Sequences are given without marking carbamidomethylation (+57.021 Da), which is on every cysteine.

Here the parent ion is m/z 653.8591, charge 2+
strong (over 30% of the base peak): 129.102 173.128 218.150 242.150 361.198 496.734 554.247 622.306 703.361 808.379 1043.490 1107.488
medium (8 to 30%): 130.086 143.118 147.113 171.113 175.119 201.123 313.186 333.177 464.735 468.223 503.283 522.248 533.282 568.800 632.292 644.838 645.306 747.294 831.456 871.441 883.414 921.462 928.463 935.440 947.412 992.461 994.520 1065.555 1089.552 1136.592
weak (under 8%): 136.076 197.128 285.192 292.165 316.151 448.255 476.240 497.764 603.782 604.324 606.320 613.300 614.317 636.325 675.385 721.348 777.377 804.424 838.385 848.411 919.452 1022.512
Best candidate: GIAAYKAEGIDAK
Posterior probability: 0.45
Alternative assignments: GLAAYKAEGIDAK (prob. 0.45)
Ions assigned (top candidate): 147.11 -> y1, 218.15 -> y2, 333.18 -> y3, 503.28 -> y5, 703.36 -> y7, 831.46 -> y8, 994.52 -> y9, 497.76 -> y9^2, 1065.56 -> y10, 533.28 -> y10^2, 1136.59 -> y11, 568.80 -> y11^2, 171.11 -> b2, 242.15 -> b3, 313.19 -> b4, 675.39 -> b7, 804.42 -> b8, 1089.55 -> b11, 129.10 -> y1-H2O, 130.09 -> y1-NH3, 201.12 -> y2-NH3, 316.15 -> y3-NH3, 614.32 -> y6-H2O, 143.12 -> a2, 285.19 -> a4, 136.08 -> imm. Y
Probable second peptide in the scan: IGNTLSDSGTVSR, 2+, precursor 653.83. Ions: 175.12 -> y1, 606.32 -> y6, 721.35 -> y7, 808.38 -> y8, 921.46 -> y9, 1022.51 -> y10

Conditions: Proteolysis was carried out with trypsin. Spectra were recorded on Orbitrap Exploris 480 using HCD fragmentation.